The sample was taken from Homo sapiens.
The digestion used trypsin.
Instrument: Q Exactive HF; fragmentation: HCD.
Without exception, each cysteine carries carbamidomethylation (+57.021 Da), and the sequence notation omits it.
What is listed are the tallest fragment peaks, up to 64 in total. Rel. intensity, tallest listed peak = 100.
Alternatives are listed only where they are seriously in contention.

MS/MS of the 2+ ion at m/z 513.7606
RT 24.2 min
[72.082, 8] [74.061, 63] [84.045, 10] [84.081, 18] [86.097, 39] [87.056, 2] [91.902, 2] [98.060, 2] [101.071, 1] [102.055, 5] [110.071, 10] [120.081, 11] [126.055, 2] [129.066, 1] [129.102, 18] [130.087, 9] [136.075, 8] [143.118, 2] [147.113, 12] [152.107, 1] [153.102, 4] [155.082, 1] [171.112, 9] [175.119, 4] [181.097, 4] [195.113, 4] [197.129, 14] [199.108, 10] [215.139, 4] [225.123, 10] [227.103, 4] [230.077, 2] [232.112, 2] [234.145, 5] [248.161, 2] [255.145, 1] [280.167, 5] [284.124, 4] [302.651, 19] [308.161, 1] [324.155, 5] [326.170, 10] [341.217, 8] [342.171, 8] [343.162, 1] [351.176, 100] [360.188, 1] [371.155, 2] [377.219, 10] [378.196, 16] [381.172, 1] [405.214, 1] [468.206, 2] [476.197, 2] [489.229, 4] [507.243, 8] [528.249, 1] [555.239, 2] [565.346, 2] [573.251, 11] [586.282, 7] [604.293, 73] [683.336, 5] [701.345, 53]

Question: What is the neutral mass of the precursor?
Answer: 1025.507 Da, from (m/z − 1.00728) × 2.

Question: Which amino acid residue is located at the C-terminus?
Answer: Lysine [K].

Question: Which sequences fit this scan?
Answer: [Gln->pyro-Glu]-QLTPPEGSSK - 0.99

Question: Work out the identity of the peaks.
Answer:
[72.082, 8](unassigned) [74.061, 63](T immonium) [84.045, 10](a1) [84.081, 18](K-NH3 immonium) [86.097, 39](L/I immonium) [87.056, 2](unassigned) [91.902, 2](unassigned) [98.060, 2](unassigned) [101.071, 1](Q immonium) [102.055, 5](E immonium) [110.071, 10](unassigned) [120.081, 11](unassigned) [126.055, 2](unassigned) [129.066, 1](unassigned) [129.102, 18](y1-H2O) [130.087, 9](y1-NH3) [136.075, 8](unassigned) [143.118, 2](unassigned) [147.113, 12](y1) [152.107, 1](unassigned) [153.102, 4](unassigned) [155.082, 1](unassigned) [171.112, 9](int TP-CO) [175.119, 4](unassigned) [181.097, 4](int TP-H2O) [195.113, 4](int PP) [197.129, 14](a2) [199.108, 10](int TP) [215.139, 4](int LT) [225.123, 10](b2) [227.103, 4](int PE) [230.077, 2](unassigned) [232.112, 2](unassigned) [234.145, 5](y2) [248.161, 2](unassigned) [255.145, 1](unassigned) [280.167, 5](unassigned) [284.124, 4](int PEG) [302.651, 19](y6++) [308.161, 1](b3-H2O) [324.155, 5](int PPE) [326.170, 10](b3) [341.217, 8](unassigned) [342.171, 8](y7-H2O++) [343.162, 1](unassigned) [351.176, 100](y7++) [360.188, 1](y4-H2O) [371.155, 2](int PEGS) [377.219, 10](unassigned) [378.196, 16](y4) [381.172, 1](unassigned) [405.214, 1](b4-H2O) [468.206, 2](int PPEGS) [476.197, 2](unassigned) [489.229, 4](y5-H2O) [507.243, 8](y5) [528.249, 1](unassigned) [555.239, 2](int PPEGSS) [565.346, 2](unassigned) [573.251, 11](unassigned) [586.282, 7](y6-H2O) [604.293, 73](y6) [683.336, 5](y7-H2O) [701.345, 53](y7)

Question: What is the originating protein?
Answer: Eukaryotic translation initiation factor 3 subunit C-like protein (EIF3CL, B5ME19), residues 523 to 532 (not unique: other genes encoding it, 1).

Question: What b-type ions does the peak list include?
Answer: b2 and b3.